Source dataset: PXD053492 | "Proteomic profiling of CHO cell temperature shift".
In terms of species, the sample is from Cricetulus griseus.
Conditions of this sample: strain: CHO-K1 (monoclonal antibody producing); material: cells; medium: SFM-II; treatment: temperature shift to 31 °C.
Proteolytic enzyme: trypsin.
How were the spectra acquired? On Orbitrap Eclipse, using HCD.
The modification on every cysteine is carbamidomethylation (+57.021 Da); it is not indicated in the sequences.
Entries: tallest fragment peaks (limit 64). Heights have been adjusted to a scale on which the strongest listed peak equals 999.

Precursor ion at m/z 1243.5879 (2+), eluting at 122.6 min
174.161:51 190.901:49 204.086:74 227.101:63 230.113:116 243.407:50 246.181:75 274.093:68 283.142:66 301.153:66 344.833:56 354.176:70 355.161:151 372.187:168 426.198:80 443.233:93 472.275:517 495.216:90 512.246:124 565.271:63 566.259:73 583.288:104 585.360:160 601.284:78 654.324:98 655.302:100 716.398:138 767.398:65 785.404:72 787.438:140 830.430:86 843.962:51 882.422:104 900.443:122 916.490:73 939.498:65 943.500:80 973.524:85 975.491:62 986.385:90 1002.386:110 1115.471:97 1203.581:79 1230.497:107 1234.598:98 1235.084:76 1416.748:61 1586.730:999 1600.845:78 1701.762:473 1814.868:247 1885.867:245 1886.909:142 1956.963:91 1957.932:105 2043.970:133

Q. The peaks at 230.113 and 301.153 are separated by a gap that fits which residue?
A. The residue matching the gap of 71.040 is alanine (A), residue mass 71.037.

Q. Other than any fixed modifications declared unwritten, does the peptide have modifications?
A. Negative.

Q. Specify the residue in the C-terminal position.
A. K = lysine.

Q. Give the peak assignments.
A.
- 246.181: y2 +VK
- 472.275: y4 +PE
- 585.360: y5 +L
- 716.398: y6 +M
- 787.438: y7 +A
- 916.490: y8 +E
- 1586.730: y13
- 1701.762: y14 +D
- 1814.868: y15 +L
- 1885.867: y16 +A
- 1956.963: y17 +A
- 2043.970: y18 +S
- 230.113: b2 +QT
- 301.153: b3 +A
- 372.187: b4 +A
- 443.233: b5 +A
- 601.284: b7 +SA
- 785.404: b9 +AL
- 900.443: b10 +D
- 283.142: b3-H2O
- 354.176: b4-H2O
- 355.161: b4-NH3
- 426.198: b5-NH3
- 512.246: b6-H2O
- 583.288: b7-H2O
- 654.324: b8-H2O
- 655.302: b8-NH3
- 767.398: b9-H2O
- 882.422: b10-H2O
- 1234.598: precursor-H2O++
- 1235.084: precursor-NH3++
- 227.101: int. PE

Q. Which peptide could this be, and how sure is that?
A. QTAAASAALDPEEEWEAMLPEVK
Reliability: almost certain
Other possibilities: none close